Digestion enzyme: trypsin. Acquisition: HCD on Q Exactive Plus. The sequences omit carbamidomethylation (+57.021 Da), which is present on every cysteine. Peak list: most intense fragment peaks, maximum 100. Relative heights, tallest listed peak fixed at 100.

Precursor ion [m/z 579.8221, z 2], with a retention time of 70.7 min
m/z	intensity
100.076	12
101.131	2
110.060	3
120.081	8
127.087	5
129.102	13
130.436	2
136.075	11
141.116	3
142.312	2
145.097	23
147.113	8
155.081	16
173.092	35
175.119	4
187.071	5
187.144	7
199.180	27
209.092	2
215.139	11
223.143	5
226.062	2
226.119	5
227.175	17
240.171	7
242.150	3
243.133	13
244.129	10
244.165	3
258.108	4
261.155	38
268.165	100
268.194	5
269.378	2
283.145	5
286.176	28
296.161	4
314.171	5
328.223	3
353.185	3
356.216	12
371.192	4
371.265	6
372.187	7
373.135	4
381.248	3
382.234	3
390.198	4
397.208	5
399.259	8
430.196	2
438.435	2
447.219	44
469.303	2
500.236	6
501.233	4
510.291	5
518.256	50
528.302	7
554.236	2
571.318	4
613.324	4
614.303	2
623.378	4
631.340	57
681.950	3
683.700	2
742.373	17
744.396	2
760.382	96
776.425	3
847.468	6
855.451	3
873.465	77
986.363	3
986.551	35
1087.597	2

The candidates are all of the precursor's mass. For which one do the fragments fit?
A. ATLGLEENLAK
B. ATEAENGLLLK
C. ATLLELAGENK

Choice C (ATLLELAGENK).

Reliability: 0.99
Ion assignments:
y_1: 147.113
y_2: 261.155
y_3: 390.198
y_4: 447.219
y_5: 518.256
y_6: 631.340
y_7: 760.382
y_8: 873.465
y_9: 986.551
y_10: 1087.597
b_2: 173.092
b_3: 286.176
b_4: 399.259
b_5: 528.302
y_1-H2O: 129.102
y_2-NH3: 244.129
y_3-H2O: 372.187
y_4-NH3: 430.196
y_5-NH3: 501.233
y_6-H2O: 613.324
y_7-H2O: 742.373
y_8-H2O: 855.451
b_2-H2O: 155.081
b_3-H2O: 268.165
b_4-H2O: 381.248
b_5-H2O: 510.291
b_6-H2O: 623.378
a_2: 145.097
a_4: 371.265
int. GE: 187.071
int. TL-CO: 187.144
int. LL-CO: 199.180
int. TL: 215.139
int. LL: 227.175
int. LAG: 242.150
int. LE: 243.133
int. AGE: 258.108
int. ELA-H2O: 296.161
int. ELA: 314.171
int. TLL: 328.223
int. LLE: 356.216
int. ELAG: 371.192
int. LLEL: 469.303